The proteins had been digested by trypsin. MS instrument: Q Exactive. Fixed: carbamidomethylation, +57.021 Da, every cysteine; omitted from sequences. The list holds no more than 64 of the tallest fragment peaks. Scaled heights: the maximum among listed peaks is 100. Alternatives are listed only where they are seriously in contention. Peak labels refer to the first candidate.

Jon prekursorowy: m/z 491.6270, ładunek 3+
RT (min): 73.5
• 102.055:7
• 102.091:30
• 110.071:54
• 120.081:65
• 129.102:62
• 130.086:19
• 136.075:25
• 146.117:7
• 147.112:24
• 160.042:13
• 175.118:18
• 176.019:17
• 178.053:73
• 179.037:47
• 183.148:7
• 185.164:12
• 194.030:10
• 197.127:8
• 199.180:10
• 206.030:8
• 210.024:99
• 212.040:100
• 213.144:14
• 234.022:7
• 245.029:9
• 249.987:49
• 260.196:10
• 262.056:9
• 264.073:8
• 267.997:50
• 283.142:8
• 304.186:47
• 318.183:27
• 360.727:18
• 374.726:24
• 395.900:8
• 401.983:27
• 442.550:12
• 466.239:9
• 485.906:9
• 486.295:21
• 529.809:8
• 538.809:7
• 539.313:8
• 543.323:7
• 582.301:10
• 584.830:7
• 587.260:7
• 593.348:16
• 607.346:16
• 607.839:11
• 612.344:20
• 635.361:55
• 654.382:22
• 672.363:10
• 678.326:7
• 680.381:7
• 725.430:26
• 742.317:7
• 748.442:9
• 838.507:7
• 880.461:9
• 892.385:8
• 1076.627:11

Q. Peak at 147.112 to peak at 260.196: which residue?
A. Here the gap is 113.084, a match for leucine or isoleucine (L/I) with its residue mass of 113.084.

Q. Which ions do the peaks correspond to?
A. 102.055 -> immonium E; 110.071 -> immonium H; 129.102 -> y1-H2O; 130.086 -> y1-NH3; 147.112 -> y1; 185.164 -> a2; 260.196 -> y2; 318.183 -> b5++; 374.726 -> b6++; 466.239 -> int. LTNH; 529.809 -> b9-H2O++; 538.809 -> b9++; 539.313 -> b9++ iso1; 607.346 -> b10++; 612.344 -> y5; 635.361 -> b5; 725.430 -> y6; 748.442 -> b6; 838.507 -> y7; 1076.627 -> b9

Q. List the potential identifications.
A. LVREHLLTNHLK - confident, 99%

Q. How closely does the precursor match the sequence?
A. Theoretical m/z 491.6281; mass error -2.1 ppm.

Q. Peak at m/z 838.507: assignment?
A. m/z 838.507 is y7: the last 7 residues (LLTNHLK), charge 1+.